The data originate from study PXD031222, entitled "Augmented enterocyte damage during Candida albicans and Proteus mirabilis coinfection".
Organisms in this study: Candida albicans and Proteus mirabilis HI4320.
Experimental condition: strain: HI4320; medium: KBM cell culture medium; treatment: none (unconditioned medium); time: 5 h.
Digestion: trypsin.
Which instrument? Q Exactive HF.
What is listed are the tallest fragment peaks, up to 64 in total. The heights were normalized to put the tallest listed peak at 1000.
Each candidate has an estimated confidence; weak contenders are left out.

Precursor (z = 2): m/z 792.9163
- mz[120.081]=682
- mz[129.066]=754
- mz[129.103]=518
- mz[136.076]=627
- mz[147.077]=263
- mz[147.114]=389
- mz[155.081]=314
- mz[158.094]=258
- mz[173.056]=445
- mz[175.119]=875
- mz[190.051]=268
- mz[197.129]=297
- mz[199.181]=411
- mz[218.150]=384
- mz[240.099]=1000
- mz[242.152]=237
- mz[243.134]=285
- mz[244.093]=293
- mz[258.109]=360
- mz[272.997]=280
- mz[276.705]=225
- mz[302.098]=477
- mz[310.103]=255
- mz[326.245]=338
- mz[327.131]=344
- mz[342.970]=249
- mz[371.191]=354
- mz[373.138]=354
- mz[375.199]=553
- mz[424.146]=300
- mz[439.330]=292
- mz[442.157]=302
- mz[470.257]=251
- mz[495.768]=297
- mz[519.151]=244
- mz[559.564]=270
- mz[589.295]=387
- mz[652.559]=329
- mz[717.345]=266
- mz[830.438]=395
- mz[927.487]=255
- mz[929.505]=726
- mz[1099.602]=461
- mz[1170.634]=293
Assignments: 175.119 = y1 +R, 375.199 = y3 +AE, 589.295 = y5 +VD, 717.345 = y6 +Q, 830.438 = y7 +L, 929.505 = y8 +V, 1099.602 = y10 +AV, 173.056 = b2 +GD, 302.098 = b3 +E, 158.094 = y1-NH3, 242.152 = internal-AAV
Candidates, best first:
  GDEIAAVVLQVDAER [secure]
PTMs: none
Molecular formula: C67H113N19O25
Monoisotopic mass: 1583.8155 Da
Share of listed intensity explained: 30%
Bonds covered: 9 of 14
Taxon: Proteus mirabilis